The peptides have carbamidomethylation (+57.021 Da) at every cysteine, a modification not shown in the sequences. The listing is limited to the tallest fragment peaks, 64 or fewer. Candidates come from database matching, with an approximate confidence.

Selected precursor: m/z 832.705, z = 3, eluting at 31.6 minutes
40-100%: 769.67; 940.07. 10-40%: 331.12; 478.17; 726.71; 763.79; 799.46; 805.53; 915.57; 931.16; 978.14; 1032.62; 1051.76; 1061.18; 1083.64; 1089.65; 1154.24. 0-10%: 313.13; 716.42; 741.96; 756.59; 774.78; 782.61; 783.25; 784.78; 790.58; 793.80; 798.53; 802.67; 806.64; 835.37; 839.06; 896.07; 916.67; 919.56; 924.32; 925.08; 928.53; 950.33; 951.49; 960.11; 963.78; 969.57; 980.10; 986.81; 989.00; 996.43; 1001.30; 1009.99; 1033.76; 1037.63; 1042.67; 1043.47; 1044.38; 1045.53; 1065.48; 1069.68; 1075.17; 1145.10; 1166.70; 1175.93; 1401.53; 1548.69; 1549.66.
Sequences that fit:
1. (+42.01)-M(+15.99)EGGGKPNSASNSRDDGNSVFPSK (0.99)
Mods: acetylation on the N-terminus and oxidation on M1 | Formula: C100H158N32O41S | From protein: Potassium/sodium hyperpolarization-activated cyclic nucleotide-gated channel 1 (Hcn1, O88704) | Measured neutral mass: 2495.093 Da
Peak annotations: {"y3+": 331.12, "y4+": 478.17, "y8+": 835.37, "y9+": 950.33, "y10+": 1065.48, "y18++": 940.07, "y20++": 1032.62, "y21++": 1061.18, "y22++": 1089.65, "y22+++": 726.71, "y23++": 1154.24, "y23+++": 769.67, "b14++": 716.42, "b20++": 1009.99, "b21++": 1083.64, "y3-H2O+": 313.13, "y18-H2O++": 931.16, "y23-H2O+++": 763.79}

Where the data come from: Species listed for the study: Mus musculus and Rattus norvegicus. Protein digestion was performed with trypsin. Fragmentation by CID. MS2 resolution: low (0.5 m/z tolerance).